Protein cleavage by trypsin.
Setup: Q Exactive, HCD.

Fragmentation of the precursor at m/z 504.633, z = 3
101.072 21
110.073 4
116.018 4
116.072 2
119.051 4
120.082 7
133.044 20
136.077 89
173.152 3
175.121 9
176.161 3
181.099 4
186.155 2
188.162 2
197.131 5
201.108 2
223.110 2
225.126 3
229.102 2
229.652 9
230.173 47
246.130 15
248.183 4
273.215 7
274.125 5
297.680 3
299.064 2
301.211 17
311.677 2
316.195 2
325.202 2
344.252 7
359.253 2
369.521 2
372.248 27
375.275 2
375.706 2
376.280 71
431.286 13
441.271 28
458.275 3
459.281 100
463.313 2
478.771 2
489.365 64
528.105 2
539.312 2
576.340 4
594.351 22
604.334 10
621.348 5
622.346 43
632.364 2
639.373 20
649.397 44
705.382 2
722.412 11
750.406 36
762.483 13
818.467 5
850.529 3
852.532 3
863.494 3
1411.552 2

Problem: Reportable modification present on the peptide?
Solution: Affirmative: a TMT 6/10/11-plex tag on the N-terminus, carbamidomethylation on C7 and a TMT 6/10/11-plex tag on K9.

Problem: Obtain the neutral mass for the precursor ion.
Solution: Mass (neutral) 1510.877 Da, computed as (m/z − 1.00728) × 3.

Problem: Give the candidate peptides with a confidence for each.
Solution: (tmt)-AASYQLC(cam)LK(tmt)
Match confidence: 0.99

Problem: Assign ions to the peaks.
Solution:
imm Q	101.072
imm C(cam)	133.044
imm Y	136.077
intact tag	230.173
int. LC(cam)-CO	246.130
a1	273.215
int. LC(cam)	274.125
b1	301.211
y3++	325.202
a2	344.252
y1-NH3	359.253
b2	372.248
y1	376.280
a3	431.286
b3-H2O	441.271
b3	459.281
y2	489.365
a4	594.351
b4-H2O	604.334
b4	622.346
y3-NH3	632.364
y3	649.397
a5	722.412
b5	750.406
y4	762.483
b6	863.494